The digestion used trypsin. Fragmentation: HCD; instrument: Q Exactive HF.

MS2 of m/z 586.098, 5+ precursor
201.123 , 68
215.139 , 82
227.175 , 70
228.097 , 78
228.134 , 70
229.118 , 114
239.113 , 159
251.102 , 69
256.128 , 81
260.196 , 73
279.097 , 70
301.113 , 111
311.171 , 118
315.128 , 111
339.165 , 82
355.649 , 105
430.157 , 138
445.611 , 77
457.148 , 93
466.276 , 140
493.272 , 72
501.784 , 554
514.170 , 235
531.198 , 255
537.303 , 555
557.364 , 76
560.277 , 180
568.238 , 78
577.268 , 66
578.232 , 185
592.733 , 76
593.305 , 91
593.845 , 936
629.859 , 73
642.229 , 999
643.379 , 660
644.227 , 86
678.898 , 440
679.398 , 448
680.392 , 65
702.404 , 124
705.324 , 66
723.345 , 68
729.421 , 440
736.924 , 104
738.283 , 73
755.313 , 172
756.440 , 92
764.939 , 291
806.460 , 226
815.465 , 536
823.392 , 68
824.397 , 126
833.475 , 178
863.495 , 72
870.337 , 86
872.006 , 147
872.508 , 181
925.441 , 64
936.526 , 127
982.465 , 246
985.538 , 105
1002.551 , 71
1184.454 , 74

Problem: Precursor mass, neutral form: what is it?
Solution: Computed: 2925.454 Da. Method: (m/z − 1.00728) × 5.

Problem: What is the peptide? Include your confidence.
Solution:
#1 HM[+15.9949]DGGQIDGQEITATAVLAPWPRPPPR (99%)

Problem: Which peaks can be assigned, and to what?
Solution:
201.123 → ID-CO internal
215.139 → IT internal
229.118 → ID internal
301.113 → DGQ internal
315.128 → GQE internal
430.157 → DGQE internal
457.148 → b4
466.276 → y4
493.272 → y8-NH3^2
501.784 → y8^2
514.170 → b5
537.303 → y9^2
578.232 → b6-CH4SO
592.733 → b11^2
593.845 → y10^2
642.229 → b6
643.379 → y11^2
678.898 → y12^2
679.398 → y12^2 iso1
702.404 → y6-NH3
729.421 → y13^2
738.283 → b7-NH3
755.313 → b7
764.939 → y14^2
806.460 → y15-H2O^2
815.465 → y15^2
863.495 → y16-NH3^2
870.337 → b8
872.006 → y16^2
872.508 → y16^2 iso1
936.526 → y17^2
985.538 → y8-NH3
1184.454 → b11

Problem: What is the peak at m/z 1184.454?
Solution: You are looking at b11 at m/z 1184.454, which corresponds to the first 11 residues (HMDGGQIDGQE), charge 1+.

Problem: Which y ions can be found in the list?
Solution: y4, y8, y9, y10, y11, y12, y13, y14, y15, y16 and y17.

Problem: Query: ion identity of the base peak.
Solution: m/z 642.229 is due to b6, that is, the first 6 residues (HMDGGQ), charge 1+.

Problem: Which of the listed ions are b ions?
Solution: b4, b5, b6, b7, b8 and b11.